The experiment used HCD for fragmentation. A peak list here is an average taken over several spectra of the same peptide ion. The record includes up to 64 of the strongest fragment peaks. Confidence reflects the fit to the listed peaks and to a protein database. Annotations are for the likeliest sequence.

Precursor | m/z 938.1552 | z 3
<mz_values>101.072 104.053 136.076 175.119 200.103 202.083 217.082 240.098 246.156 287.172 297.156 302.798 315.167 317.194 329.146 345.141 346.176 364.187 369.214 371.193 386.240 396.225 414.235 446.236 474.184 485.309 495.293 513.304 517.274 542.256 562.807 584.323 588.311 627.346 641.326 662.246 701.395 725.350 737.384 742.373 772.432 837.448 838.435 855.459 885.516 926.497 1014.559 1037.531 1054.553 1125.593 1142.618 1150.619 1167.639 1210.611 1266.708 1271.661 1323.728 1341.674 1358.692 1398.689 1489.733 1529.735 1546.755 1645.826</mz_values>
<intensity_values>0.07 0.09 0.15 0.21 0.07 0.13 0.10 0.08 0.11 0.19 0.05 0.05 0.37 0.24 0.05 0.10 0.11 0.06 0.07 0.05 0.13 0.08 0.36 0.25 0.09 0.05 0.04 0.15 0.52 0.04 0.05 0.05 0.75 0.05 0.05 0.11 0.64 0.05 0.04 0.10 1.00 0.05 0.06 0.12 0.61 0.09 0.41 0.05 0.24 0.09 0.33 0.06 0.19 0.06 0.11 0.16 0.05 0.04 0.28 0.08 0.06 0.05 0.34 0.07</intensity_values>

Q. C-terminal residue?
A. R, arginine.

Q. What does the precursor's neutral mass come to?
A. The calculation (m/z − 1.00728) × 3 returns 2811.444 Da.

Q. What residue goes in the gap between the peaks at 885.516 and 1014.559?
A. The distance between the peaks is 129.043, which fits the residue mass of glutamate (E), 129.043.

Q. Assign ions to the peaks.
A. [(175.119, "y1"), (246.156, "y2"), (317.194, "y3"), (446.236, "y4"), (517.274, "y5"), (588.311, "y6"), (701.395, "y7"), (772.432, "y8"), (885.516, "y9"), (1014.559, "y10"), (1142.618, "y11"), (1271.661, "y12"), (1358.692, "y13"), (1489.733, "y14"), (1546.755, "y15"), (1645.826, "y16"), (202.083, "b3"), (315.167, "b4"), (414.235, "b5"), (513.304, "b6"), (627.346, "b7"), (742.373, "b8"), (855.459, "b9"), (926.497, "b10"), (1054.553, "b11"), (1167.639, "b12"), (1266.708, "b13"), (1323.728, "b14"), (1125.593, "y11-17"), (562.807, "y11-18^2"), (1341.674, "y13-17"), (1529.735, "y15-17"), (297.156, "b4-18"), (396.225, "b5-18"), (495.293, "b6-18"), (725.350, "b8-17"), (837.448, "b9-18"), (838.435, "b9-17"), (1037.531, "b11-17"), (287.172, "a4"), (386.240, "a5"), (485.309, "a6"), (200.103, "internal AQ"), (217.082, "internal SE"), (329.146, "internal VND"), (345.141, "internal SEQ"), (371.193, "internal QEI"), (474.184, "internal SEQE"), (101.072, "imm. Q"), (104.053, "imm. M")]

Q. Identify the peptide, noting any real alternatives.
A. {"SGGLVVNDIAQLVGMSEQEIALAAEAAR": "99%"}

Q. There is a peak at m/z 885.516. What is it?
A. Ion y9 is the peak at m/z 885.516: the last 9 residues (IALAAEAAR), charge 1+.

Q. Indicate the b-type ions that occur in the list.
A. b3, b4, b5, b6, b7, b8, b9, b10, b11, b12, b13 and b14.